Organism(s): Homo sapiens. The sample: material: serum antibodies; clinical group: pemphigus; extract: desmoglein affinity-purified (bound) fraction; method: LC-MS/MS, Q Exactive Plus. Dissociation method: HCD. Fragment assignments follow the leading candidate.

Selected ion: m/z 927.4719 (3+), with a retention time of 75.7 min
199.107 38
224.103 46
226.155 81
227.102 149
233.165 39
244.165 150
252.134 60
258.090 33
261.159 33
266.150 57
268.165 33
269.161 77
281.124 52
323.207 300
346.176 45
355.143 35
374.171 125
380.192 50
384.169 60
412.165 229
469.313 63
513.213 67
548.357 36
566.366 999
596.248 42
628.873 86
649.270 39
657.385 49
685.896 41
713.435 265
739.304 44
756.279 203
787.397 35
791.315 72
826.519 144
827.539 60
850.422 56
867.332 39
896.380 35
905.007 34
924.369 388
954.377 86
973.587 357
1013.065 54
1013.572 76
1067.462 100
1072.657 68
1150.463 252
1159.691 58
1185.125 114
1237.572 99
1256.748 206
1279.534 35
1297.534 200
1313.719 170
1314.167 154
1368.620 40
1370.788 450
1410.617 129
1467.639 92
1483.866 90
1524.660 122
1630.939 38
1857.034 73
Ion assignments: y2 +PK (244.165), y4 +PK (469.313), y5 +P (566.366), y6 +F (713.435), y7 +L (826.519), y8 +F (973.587), y9 +V (1072.657), y10 +S (1159.691), y11 +P (1256.748), y11 2+ (628.873), y12 2+ +G (657.385), y13 +G (1370.788), y13 2+ (685.896), y14 +L (1483.866), y15 +F (1630.939), y17 +PE (1857.034), y19 2+ +PA (1013.065), y22 2+ +PSC[Carbamidomethyl] (1185.125), b3 +GPP (252.134), b4 +C[Carbamidomethyl] (412.165), b6 +PS (596.248), b7 +C[Carbamidomethyl] (756.279), b9 +PA (924.369), b11 +PE (1150.463), b12 +F (1297.534), b13 +L (1410.617), b14 +G (1467.639), b15 +G (1524.660), y2-H2O (226.155), b12-H2O (1279.534), a4 (384.169), a9 (896.380), internal-PE-CO (199.107), internal-PE (227.102), internal-FL-CO (233.165), internal-PC[Carbamidomethyl] (258.090), internal-FL (261.159), internal-PAP (266.150), internal-PPK (323.207), internal-PPC[Carbamidomethyl] (355.143), internal-PEF (374.171), internal-PSC[Carbamidomethyl]PA (513.213), y19 2+ 13C (1013.572)
ID: GPPC[Carbamidomethyl]PSC[Carbamidomethyl]PAPEFLGGPSVFLFPPKPK
Confidence in the match: likely
Not ruled out: PGPC[Carbamidomethyl]PSC[Carbamidomethyl]PAPEFLGGPSVFLFPPKPK (unlikely)
These differ by one swap of neighbours.